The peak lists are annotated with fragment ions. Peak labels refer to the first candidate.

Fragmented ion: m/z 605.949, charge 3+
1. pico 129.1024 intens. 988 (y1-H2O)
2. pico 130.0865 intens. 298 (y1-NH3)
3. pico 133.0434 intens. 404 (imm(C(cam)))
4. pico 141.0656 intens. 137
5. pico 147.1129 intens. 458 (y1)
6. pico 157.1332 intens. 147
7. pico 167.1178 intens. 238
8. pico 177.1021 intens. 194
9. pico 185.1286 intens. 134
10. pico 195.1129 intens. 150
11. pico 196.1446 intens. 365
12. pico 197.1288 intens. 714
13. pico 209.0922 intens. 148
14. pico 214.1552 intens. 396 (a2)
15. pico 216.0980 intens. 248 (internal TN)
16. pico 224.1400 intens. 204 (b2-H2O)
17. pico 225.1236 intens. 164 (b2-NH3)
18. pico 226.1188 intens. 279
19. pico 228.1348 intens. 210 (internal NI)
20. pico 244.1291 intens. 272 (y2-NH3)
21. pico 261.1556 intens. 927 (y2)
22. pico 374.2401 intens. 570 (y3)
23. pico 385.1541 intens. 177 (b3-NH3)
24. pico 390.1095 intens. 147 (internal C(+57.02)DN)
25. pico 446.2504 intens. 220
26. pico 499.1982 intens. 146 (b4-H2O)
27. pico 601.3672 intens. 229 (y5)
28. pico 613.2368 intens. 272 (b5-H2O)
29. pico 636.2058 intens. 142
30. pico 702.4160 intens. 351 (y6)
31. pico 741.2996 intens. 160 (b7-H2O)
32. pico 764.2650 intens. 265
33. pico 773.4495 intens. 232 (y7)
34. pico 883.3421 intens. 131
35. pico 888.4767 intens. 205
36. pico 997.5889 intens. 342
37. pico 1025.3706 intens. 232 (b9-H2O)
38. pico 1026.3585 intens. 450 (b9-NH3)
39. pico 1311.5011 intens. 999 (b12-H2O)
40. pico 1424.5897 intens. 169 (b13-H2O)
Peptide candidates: {"QLC(+57.02)DNAGFDATNILNK plus a sodium ion in place of a proton (+21.982 Da), site not determined": "tentative"}

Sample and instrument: The biological material was derived from Mus musculus. Recorded for this sample: material: testis; genotype: wild type; extract: PDCD5 immunoprecipitate. enzyme=trypsin. Measurements were performed with Q Exactive Plus as the instrument. Multiply charged fragments may be listed at their singly charged m/z, since the data were charge-deconvoluted.